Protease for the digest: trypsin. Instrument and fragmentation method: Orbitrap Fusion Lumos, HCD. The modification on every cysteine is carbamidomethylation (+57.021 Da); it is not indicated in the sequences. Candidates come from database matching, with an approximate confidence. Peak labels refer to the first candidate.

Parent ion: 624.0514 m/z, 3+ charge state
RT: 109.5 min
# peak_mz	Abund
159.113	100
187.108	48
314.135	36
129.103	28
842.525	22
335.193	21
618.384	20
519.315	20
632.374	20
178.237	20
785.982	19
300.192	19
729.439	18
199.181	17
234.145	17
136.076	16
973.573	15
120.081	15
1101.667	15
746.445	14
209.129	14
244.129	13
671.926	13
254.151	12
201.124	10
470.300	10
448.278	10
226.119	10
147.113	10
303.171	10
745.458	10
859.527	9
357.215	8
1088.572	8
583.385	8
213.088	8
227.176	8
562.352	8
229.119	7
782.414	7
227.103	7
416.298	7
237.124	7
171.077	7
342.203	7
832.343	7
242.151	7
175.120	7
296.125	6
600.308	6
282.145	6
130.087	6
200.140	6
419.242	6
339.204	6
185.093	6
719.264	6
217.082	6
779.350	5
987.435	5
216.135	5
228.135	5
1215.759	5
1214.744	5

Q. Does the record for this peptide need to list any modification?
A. No, none to report.

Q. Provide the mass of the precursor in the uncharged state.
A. 1869.132 Da; that is (m/z − 1.00728) times 3.

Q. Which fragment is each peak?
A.
129.103  y1-H2O
130.087  y1-NH3
147.113  y1
159.113  a2
187.108  b2
199.181  int. LL-CO
200.140  int. NL-CO
201.124  int. LD-CO
216.135  y2-H2O
227.176  int. LL
228.135  int. NL
229.119  int. LD
234.145  y2
242.151  int. LQ
244.129  int. DK
300.192  b3
335.193  y3
342.203  int. LLD
357.215  int. LDK
448.278  y4
470.300  int. LLDK
519.315  y5
618.384  y6
671.926  y12++
729.439  y13++
746.445  y7
785.982  y14++
842.525  y15++
859.527  y8
973.573  y9
1101.667  y10
1214.744  y11

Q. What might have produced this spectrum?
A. SVLLDKIKNLQVALTSK (prob. 99%)